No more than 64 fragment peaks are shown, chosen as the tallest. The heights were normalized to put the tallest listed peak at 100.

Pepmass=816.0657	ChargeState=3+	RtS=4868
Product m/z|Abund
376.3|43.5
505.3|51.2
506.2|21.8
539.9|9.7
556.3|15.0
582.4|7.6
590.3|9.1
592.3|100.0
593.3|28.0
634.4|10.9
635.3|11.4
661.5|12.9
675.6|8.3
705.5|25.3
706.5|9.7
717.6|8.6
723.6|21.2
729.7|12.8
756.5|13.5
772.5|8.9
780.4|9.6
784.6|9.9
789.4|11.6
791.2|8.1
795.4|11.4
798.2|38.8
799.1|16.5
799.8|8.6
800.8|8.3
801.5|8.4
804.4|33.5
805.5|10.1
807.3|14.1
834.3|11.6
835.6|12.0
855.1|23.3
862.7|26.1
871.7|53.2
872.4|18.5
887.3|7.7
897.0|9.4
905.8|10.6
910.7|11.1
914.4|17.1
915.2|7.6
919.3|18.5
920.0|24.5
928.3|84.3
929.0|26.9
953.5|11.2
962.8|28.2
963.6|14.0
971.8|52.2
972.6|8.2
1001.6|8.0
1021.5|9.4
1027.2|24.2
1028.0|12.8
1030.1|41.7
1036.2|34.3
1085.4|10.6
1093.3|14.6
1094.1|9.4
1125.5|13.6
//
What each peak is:
y1: 376.3
y2: 505.3
y2 isotope: 506.2
y3: 592.3
y3 isotope: 593.3
y9++: 675.6
y4: 705.5
y4 isotope: 706.5
b12++: 756.5
y11++: 804.4
y5: 834.3
y12++: 855.1
b14++: 871.7
b15++: 928.3
b16++: 971.8
b17++: 1036.2
Best hit: LFQGYETEEREETELSEK(tmt)
Chance of being right: 0.99
Modified residues: a TMT 6/10/11-plex tag on K18; Mass error: +0.1 ppm; Share of listed intensity explained: 47%; Backbone bonds with an ion: 9 of 17; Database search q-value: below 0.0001; Protein: Male-specific lethal 1 homolog (MSL1, Q68DK7); Residues: 282-299; Observed mass: 2445.175 Da

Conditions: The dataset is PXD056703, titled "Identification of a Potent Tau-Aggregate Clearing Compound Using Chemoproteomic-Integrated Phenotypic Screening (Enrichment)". The specimen is from Homo sapiens. Chemoproteomic target identification for a tau-aggregate clearing compound: SH-SY5Y cells were treated with photoaffinity/alkyne probe compounds with or without excess competitor compound, and probe-labelled proteins were enriched and quantified by TMT multiplexing. The study aims to find the protein targets (e.g. ER thioredoxin-domain proteins) that mediate tau aggregate clearance. Sample details: strain: SH-SY5Y; material: cell lysate; extract: streptavidin enrichment of probe-labelled proteins. The digesting enzyme was trypsin. Note that the data were acquired on Orbitrap Fusion Lumos with CID fragmentation. Low-resolution MS/MS; allow 0.5 m/z on fragment masses.